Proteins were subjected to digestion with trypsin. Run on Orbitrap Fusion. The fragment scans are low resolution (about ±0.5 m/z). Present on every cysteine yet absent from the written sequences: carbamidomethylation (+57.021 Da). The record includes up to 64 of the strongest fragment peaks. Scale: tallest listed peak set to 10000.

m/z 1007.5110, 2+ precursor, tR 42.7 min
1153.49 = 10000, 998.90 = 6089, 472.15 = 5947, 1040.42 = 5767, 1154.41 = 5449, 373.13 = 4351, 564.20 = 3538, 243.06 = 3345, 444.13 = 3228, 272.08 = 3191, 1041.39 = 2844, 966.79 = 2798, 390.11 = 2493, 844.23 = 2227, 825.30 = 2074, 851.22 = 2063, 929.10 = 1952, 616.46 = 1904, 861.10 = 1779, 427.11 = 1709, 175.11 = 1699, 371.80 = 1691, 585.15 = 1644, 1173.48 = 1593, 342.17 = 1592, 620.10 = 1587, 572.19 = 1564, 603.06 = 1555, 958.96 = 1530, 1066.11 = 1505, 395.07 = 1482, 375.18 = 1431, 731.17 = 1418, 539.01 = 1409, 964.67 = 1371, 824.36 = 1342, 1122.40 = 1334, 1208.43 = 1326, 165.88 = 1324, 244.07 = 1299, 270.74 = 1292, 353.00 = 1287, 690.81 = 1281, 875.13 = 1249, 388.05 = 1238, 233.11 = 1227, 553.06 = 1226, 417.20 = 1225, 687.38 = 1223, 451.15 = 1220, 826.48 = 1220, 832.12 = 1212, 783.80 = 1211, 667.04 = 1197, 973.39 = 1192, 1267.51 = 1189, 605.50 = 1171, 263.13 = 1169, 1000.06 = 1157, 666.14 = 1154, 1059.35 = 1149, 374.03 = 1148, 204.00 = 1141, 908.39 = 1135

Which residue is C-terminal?
R (arginine).

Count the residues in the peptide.
16 residues long.

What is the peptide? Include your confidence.
  QNM[Oxidation]VMQIISEFIFLER [98%]

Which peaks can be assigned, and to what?
1153.49 (y9), 472.15 (b4-NH3), 1040.42 (y8), 1154.41 (y9 isotope), 373.13 (b3-NH3), 564.20 (y4), 243.06 (b2), 1041.39 (y8 isotope), 390.11 (b3), 844.23 (b7-NH3), 861.10 (b7), 175.11 (y1), 1173.48 (b10-NH3), 620.10 (b5), 603.06 (b5-NH3), 731.17 (b6-NH3), 824.36 (y6), 417.20 (y3), 374.03 (b3-NH3 isotope)

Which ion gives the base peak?
The peak at m/z 1153.49 is the ion y9, which here means the last 9 residues (ISEFIFLER), charge 1+.

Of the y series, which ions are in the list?
y1, y3, y4, y6, y8 and y9.

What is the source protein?
Integrator complex subunit 15 (IntS15, Q9VPF9, Drosophila melanogaster), residues 43 to 58.

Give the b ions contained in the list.
b2, b3, b5 and b7.